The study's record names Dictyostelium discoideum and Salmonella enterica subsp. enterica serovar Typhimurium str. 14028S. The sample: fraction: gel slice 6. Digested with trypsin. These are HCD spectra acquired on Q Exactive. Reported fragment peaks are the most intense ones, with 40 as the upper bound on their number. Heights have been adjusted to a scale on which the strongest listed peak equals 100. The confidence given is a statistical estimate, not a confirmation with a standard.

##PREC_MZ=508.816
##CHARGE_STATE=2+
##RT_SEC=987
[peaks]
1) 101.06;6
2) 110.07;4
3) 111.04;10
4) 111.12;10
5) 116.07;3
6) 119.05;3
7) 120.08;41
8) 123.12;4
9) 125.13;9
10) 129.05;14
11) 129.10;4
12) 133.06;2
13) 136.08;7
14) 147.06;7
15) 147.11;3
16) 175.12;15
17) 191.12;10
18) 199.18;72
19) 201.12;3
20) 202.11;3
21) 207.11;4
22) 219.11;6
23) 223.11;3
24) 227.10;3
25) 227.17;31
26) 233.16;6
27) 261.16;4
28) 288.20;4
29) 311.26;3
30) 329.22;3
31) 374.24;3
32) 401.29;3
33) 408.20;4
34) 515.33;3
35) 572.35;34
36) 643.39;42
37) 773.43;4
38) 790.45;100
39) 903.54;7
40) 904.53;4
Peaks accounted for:
* 175.12 = y1
* 288.20 = y2
* 401.29 = y3
* 515.33 = y4
* 572.35 = y5
* 643.39 = y6
* 790.45 = y7
* 903.54 = y8
* 227.17 = b2
* 374.24 = b3
* 773.43 = y7-NH3
* 199.18 = a2
* 191.12 = FA-CO internal
* 219.11 = FA internal
* 233.16 = LF-CO internal
* 261.16 = LF internal
* 120.08 = immonium F
Sequences that fit:
1. LLFAGNLIR [0.99]
Elemental formula: C48H81N13O11
Monoisotopic mass: 1015.6179 Da
Explained intensity: 77%
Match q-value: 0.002
Residues whose order the peaks leave open: none